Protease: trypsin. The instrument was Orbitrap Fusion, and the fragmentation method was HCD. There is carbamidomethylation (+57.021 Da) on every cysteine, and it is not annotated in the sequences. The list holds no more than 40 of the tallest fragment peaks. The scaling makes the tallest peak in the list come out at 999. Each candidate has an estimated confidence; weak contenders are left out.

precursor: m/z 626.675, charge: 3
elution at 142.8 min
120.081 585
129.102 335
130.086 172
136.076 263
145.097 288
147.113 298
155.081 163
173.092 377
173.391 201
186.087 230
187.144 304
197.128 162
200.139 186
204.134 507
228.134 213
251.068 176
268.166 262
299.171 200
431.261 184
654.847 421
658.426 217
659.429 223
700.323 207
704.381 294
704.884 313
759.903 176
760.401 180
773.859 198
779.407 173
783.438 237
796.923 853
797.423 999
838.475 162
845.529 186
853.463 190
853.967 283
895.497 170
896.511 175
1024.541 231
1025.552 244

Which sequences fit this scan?
ATIGQVGNIEHDLVNIGK (very strong)

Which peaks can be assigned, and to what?
147.113 y1+ +K, 204.134 y2+ +G, 431.261 y4+ +NI, 895.497 y8+, 1024.541 y9+ +E, 654.847 y12++ +GNI, 704.381 y13++ +V, 796.923 y15++ +GQ, 853.463 y16++ +I, 173.092 b2+ +AT, 129.102 y1-H2O+, 130.086 y1-NH3+, 759.903 y14-NH3++, 155.081 b2-H2O+, 268.166 b3-H2O+, 145.097 a2+, 186.087 internal GQ, 200.139 internal QV-CO, 228.134 internal QV, 299.171 internal IGQ, 704.884 y13++ iso1, 760.401 y14-NH3++ iso1, 797.423 y15++ iso1, 853.967 y16++ iso1, 1025.552 y9+ iso1

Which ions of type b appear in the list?
b2.

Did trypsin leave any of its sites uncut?
Missed cleavages: none.

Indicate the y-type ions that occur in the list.
y1, y2, y4, y8, y9, y12, y13, y15 and y16.

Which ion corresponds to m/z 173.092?
It is b2+ at m/z 173.092: the first 2 residues (AT), charge 1+.